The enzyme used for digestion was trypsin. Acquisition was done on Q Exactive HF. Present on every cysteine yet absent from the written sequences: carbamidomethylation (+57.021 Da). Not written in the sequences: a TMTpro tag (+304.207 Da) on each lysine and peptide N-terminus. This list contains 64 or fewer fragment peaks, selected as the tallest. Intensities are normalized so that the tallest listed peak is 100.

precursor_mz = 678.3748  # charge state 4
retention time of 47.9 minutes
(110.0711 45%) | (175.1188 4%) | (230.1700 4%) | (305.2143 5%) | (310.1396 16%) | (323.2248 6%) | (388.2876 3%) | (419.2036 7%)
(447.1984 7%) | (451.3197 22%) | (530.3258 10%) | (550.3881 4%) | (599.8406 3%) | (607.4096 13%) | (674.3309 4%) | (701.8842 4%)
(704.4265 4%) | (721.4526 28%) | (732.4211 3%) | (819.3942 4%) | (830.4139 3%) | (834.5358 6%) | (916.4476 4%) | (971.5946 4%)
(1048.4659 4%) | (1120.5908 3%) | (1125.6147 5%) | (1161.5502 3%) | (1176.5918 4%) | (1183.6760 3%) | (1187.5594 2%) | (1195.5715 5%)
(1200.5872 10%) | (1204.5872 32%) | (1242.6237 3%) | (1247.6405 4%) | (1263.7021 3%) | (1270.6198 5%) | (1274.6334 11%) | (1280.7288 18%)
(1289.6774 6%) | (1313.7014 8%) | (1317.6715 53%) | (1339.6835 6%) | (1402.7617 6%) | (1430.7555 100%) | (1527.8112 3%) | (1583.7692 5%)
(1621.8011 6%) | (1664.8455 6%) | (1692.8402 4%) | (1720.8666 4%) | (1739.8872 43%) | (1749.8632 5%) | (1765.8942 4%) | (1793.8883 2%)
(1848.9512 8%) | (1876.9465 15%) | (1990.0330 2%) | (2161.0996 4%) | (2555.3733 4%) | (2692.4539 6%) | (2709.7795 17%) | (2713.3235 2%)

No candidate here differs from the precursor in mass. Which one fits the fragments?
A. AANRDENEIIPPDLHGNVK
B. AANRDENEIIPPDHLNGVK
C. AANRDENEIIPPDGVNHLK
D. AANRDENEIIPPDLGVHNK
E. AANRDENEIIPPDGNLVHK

B fits best. The b and y ion matches total 13 for A, 16 for B, 9 for C, 9 for D and 9 for E.

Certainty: very strong, 99%
Interpreted peaks: y1 at 451.3197, y2 at 550.3881, y3 at 607.4096, y4 at 721.4526, y5 at 834.5358, y6 at 971.5946, y8 at 1183.6760, y9 at 1280.7288, b8 at 1204.5872, b9 at 1317.6715, b10 at 1430.7555, b11 at 1527.8112, b13 at 1739.8872, b14 at 1876.9465, b15 at 1990.0330, b17 at 2161.0996, y4-NH3 at 704.4265, y9-NH3 at 1263.7021, b8-NH3 at 1187.5594, a8 at 1176.5918, a9 at 1289.6774, a10 at 1402.7617, a14 at 1848.9512, int PPD at 310.1396, int PPDH at 447.1984, imm. H at 110.0711, intact tag at 305.2143